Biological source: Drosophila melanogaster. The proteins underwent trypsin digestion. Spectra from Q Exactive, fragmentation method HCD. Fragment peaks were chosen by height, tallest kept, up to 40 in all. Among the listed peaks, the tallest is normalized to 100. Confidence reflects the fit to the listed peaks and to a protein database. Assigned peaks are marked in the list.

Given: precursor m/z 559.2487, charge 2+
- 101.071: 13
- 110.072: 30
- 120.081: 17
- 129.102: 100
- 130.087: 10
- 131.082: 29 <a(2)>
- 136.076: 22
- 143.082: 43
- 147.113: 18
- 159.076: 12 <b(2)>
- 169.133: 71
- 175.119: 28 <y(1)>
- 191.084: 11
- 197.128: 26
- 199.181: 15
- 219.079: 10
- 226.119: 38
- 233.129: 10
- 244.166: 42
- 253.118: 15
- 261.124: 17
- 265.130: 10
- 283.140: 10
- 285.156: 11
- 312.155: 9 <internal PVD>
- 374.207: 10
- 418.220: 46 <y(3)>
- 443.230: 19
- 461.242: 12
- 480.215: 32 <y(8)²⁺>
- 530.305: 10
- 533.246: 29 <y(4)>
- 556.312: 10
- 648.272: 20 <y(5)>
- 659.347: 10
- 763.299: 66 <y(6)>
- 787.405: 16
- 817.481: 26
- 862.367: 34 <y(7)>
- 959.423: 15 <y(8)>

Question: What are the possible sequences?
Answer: SAPVDDN[Deamidated]GWR
Assignment confidence: 0.99